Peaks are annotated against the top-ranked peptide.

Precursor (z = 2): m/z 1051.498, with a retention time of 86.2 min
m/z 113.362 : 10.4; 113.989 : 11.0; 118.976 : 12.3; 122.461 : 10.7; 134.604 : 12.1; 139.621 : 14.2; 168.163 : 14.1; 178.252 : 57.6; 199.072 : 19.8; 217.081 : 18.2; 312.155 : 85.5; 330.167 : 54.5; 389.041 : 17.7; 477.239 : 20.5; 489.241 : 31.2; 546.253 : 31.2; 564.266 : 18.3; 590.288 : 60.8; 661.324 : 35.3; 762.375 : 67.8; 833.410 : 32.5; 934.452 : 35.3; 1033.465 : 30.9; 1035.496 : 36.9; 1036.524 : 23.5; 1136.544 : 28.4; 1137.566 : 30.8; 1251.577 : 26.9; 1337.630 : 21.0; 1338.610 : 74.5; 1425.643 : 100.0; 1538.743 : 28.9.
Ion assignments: [(489.241, "y4+"), (590.288, "y5+"), (661.324, "y6+"), (762.375, "y7+"), (833.410, "y8+"), (934.452, "y9+"), (1035.496, "y10+"), (1136.544, "y11+"), (1251.577, "y12+"), (1338.610, "y13+"), (1425.643, "y14+"), (1538.743, "y15+"), (217.081, "b2+"), (330.167, "b3+"), (477.239, "b4+"), (564.266, "b5+"), (199.072, "b2-H2O+"), (312.155, "b3-H2O+"), (546.253, "b5-H2O+")]
Rank 1: DTLFSLSSDTTTATATNNNK (confidence 99%)
Molecular formula: C86H140N24O37
Measured neutral mass: 2100.981 Da

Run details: Sample conditions: organism: Saccharomyces cerevisiae. The sample was digested using trypsin. The method of fragmentation was HCD.